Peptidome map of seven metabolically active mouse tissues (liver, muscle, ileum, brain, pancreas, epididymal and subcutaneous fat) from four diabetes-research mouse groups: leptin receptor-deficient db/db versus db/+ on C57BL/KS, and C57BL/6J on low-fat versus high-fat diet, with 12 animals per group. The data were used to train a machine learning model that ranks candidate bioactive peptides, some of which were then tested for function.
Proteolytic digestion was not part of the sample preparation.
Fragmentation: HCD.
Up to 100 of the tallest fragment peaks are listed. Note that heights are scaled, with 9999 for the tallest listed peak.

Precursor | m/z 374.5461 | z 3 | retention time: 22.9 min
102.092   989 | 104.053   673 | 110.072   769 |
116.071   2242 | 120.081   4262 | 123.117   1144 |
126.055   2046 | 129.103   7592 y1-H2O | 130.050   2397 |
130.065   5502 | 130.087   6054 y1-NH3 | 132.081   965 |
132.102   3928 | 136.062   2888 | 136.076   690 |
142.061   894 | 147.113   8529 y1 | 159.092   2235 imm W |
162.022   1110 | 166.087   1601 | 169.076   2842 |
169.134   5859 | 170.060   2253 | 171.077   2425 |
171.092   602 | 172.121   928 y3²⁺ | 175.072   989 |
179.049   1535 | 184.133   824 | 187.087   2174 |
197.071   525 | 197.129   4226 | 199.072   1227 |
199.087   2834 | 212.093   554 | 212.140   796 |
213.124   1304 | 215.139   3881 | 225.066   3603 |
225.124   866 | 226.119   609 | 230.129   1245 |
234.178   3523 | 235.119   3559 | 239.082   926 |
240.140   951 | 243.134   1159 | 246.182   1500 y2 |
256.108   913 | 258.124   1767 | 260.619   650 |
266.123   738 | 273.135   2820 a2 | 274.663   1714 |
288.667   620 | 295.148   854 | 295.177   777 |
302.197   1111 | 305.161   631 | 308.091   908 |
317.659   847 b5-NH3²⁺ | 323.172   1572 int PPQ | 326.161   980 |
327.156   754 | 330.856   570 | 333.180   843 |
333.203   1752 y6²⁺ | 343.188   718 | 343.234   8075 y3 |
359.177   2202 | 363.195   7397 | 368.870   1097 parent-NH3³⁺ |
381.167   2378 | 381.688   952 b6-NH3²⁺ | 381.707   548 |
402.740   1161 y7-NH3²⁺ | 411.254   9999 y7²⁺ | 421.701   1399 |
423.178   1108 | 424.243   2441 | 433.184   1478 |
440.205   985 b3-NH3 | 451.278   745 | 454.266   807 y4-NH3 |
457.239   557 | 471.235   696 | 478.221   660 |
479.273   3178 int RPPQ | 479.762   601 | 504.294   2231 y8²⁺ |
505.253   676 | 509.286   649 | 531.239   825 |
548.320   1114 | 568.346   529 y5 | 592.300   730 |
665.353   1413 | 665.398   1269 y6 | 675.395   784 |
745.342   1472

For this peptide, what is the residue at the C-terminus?
Lysine (K)

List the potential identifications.
NWRPPQPVK
Posterior probability: 99%

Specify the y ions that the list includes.
y1, y2, y3, y5, y6, y7 and y8.

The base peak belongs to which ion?
Identity of m/z 411.254: y7²⁺ - the last 7 residues (RPPQPVK), charge 2+.